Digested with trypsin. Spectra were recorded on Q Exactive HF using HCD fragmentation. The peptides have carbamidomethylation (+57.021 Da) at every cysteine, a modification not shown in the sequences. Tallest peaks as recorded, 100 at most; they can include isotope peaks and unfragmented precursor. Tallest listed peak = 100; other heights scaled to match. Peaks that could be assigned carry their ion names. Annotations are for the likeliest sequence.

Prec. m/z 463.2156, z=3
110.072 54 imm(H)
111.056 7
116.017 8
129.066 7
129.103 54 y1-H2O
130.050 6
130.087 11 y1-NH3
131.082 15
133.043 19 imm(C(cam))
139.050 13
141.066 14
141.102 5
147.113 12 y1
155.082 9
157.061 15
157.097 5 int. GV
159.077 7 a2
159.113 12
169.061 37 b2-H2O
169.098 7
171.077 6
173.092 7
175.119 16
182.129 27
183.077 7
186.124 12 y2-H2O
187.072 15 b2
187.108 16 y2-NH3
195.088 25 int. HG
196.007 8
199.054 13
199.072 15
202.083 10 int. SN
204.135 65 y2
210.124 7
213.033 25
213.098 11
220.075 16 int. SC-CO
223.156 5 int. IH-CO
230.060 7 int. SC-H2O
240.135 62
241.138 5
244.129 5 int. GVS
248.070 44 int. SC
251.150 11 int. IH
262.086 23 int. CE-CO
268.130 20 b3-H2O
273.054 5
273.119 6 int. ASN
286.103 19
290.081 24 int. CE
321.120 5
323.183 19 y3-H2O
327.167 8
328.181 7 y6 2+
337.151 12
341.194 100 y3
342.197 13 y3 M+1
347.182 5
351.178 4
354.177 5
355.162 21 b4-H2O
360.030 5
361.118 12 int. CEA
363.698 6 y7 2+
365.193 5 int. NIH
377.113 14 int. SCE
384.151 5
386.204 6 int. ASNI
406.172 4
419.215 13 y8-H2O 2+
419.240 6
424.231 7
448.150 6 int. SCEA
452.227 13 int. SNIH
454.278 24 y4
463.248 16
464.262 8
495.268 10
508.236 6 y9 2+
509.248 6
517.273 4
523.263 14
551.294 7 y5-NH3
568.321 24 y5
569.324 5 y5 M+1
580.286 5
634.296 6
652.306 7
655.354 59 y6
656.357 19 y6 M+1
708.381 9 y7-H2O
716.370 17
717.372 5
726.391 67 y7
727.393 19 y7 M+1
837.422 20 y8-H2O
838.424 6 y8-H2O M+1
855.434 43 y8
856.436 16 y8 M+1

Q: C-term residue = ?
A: Lysine, written K.

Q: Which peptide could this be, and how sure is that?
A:
  EGVSCEASNIHGK - 0.99